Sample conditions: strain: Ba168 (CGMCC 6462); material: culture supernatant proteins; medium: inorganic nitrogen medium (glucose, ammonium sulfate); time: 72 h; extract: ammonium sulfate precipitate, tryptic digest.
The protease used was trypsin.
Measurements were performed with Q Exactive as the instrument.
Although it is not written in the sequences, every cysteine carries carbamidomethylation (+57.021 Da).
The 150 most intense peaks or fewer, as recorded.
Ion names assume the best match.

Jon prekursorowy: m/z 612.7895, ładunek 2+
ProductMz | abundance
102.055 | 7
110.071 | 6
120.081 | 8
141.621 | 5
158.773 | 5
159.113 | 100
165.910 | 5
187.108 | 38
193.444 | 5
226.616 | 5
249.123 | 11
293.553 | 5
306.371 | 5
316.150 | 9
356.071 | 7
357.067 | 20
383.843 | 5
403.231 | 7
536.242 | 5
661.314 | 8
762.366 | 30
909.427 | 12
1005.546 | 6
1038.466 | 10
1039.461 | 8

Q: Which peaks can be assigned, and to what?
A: y3 = 403.231, y5 = 661.314, y6 = 762.366, y7 = 909.427, y8 = 1038.466, b2 = 187.108, b3 = 316.150, a2 = 159.113, internal FT = 249.123, imm E = 102.055, imm F = 120.081, y8 13C = 1039.461

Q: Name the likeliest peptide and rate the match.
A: SVEFTEEQQK [0.99]

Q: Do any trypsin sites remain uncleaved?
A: Missed cleavages: none.

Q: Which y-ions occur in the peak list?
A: y3, y5, y6, y7 and y8.

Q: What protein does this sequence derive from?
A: Ribosome-binding ATPase YchF (ychF, A0AAP7N8Z7), residues 180 to 189.

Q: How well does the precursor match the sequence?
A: A theoretical m/z of 612.7908 puts the error at -2.1 ppm.